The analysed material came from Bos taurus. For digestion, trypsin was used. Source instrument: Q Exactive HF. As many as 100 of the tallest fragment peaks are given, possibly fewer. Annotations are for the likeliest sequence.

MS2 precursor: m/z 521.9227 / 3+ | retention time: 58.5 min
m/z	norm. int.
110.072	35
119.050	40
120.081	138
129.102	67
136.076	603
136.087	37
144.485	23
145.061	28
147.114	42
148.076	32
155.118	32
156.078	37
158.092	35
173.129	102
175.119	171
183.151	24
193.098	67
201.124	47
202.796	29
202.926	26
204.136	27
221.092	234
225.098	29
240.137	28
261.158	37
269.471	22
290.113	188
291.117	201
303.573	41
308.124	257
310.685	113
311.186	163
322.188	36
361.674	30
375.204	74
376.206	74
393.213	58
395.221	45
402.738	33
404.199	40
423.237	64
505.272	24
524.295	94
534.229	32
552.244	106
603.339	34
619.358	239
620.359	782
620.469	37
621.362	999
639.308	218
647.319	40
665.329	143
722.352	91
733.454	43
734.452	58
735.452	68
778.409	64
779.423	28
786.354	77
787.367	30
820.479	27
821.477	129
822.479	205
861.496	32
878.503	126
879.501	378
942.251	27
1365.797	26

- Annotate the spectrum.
  Imm-H (110.072); Imm-F (120.081); y1-NH3 (158.092); y1 (175.119); a2 (225.098); y2 (322.188); y3 (423.237); b5-H2O (534.229); b5 (552.244); y5 (639.308); b6-H2O (647.319); b6 (665.329); y6-CH4SO (722.352); b7 (778.409); y6 (786.354)

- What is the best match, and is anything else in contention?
  N[+0.9840]HEGLLLM[+15.9949]DTTFR
Certainty: near certain
Could also be: none in contention

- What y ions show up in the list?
  y1, y2, y3, y5 and y6.